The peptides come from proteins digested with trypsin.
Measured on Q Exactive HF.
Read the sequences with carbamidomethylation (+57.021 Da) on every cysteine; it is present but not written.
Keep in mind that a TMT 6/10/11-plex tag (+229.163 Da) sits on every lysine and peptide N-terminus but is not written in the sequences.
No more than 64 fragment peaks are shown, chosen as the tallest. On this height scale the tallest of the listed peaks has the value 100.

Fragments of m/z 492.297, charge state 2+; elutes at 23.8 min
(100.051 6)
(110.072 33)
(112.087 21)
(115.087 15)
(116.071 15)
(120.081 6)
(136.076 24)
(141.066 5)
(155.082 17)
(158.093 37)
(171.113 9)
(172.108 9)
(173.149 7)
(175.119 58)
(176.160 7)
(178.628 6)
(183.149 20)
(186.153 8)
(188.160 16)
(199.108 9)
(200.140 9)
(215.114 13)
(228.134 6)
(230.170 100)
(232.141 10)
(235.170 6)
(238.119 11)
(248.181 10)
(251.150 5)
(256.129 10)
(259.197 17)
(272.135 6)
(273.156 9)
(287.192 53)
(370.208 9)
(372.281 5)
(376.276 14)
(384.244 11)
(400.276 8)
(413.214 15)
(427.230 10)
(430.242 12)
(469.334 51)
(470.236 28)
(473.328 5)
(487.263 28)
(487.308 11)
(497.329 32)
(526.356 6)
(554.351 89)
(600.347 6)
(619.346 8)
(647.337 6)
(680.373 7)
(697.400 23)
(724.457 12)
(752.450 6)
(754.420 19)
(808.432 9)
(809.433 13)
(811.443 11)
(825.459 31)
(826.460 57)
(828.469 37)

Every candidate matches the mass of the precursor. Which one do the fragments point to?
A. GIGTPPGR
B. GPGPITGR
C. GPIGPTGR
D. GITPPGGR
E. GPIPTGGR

GPIGPTGR, listed as C.

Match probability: 0.99
Labelled peaks: imm(R-NH3) 112.087, int. GP 155.082, y1-NH3 158.093, int. IG 171.113, y1 175.119, int. PT 199.108, y2-NH3 215.114, intact tag 230.170, y2 232.141, int. GPT-H2O 238.119, int. GPT 256.129, a1 259.197, b1 287.192, b2 384.244, y4-NH3 413.214, y4 430.242, a3 469.334, y5-NH3 470.236, y5 487.263, b3 497.329, a4 526.356, b4 554.351, y6 600.347, y7-NH3 680.373, y7 697.400, a6 724.457, b6 752.450